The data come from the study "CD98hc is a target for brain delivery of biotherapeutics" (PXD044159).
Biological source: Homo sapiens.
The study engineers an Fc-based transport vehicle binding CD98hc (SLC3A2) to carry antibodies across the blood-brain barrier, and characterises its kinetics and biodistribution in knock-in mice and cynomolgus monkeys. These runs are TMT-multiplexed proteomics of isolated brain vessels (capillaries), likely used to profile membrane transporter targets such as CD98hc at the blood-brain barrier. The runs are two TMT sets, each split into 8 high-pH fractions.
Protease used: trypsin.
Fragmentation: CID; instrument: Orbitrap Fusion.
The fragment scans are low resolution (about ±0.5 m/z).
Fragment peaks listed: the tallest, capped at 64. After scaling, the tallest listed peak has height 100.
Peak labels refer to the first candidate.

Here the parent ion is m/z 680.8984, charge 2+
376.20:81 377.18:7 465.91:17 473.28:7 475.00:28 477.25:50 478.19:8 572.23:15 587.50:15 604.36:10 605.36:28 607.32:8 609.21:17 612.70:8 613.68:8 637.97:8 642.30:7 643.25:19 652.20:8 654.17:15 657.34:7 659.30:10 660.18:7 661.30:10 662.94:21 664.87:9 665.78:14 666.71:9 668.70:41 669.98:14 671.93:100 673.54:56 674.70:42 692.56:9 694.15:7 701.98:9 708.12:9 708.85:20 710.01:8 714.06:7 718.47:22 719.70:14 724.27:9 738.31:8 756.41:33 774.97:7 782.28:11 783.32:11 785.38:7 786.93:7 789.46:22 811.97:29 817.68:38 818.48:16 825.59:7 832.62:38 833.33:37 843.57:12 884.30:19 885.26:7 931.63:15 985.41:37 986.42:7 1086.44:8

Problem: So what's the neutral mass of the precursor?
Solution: First m/z − 1.00728, then × 2: 1359.782 Da.

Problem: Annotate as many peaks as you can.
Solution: y1 +K[+229.1629] (376.20), y2 +T (477.25), y3 +Q (605.36), y4 +L (718.47), y5 +A (789.46), b5 (572.23), b6 +A (643.25), b7 +L (756.41), b8 +Q (884.30), b9 +T (985.41), b7-H2O (738.31), prec-H2O++ (671.93), y1 13C (377.18), y2 13C (478.19), b8 13C (885.26), b9 13C (986.42)

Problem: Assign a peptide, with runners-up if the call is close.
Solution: {"DTELLALQTK[+229.1629]": "98%"}